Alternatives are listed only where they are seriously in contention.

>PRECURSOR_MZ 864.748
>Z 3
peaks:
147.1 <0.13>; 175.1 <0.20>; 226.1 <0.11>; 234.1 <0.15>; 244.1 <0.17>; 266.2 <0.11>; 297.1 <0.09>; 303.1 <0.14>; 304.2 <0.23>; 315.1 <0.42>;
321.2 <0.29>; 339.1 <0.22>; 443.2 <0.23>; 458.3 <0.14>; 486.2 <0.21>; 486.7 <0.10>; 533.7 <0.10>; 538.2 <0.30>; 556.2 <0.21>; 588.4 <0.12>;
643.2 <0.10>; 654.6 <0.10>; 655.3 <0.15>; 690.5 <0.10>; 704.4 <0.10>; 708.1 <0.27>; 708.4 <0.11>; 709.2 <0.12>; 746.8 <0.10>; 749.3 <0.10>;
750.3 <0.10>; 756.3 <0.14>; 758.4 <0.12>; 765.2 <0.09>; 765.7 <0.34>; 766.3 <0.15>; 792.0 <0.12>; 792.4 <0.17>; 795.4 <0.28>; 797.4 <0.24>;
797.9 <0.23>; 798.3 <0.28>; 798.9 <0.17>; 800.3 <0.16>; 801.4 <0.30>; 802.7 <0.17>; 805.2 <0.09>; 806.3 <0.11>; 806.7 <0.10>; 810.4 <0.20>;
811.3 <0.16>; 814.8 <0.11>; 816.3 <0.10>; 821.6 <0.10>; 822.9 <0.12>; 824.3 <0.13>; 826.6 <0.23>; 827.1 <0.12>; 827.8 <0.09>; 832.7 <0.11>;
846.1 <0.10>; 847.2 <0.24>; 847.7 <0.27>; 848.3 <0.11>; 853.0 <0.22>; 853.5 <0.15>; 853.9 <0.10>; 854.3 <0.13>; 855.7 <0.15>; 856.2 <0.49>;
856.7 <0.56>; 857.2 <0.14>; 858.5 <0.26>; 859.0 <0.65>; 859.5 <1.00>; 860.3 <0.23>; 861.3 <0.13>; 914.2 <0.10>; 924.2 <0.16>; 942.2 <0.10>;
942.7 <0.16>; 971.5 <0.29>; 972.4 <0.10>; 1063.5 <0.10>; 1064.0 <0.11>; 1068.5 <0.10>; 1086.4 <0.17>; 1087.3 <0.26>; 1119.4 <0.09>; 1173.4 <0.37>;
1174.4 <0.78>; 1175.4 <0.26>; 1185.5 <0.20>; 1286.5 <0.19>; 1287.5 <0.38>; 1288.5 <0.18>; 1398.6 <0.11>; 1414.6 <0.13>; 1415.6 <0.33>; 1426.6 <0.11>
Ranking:
#1 NSHQNKGHYQNVVDVREEHSSK, probability 99%
PTMs: none | Chemical formula: C107H166N38O38 | Monoisotopic mass: 2591.2225 Da | Matched intensity: 17% | Bonds covered: 12 of 21 | Taxon: Homo sapiens
Marked peaks:
- 147.1: y1
- 234.1: y2
- 321.2: y3
- 458.3: y4
- 971.5: y8
- 1086.4: y9
- 1185.5: y10
- 1398.6: y12
- 914.2: y15++
- 942.7: y16++
- 1063.5: y18++
- 339.1: b3
- 766.3: b7
- 704.4: b12++
- 304.2: y3-NH3
- 1068.5: b18++ or y9-H2O
- 859.0: p-H2O+++
- 972.4: y8 13C

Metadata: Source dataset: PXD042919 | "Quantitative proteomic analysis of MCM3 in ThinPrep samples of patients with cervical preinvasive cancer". Sampled organism(s): Homo sapiens. The proteins had been digested by trypsin. MS2 resolution: low (0.5 m/z tolerance).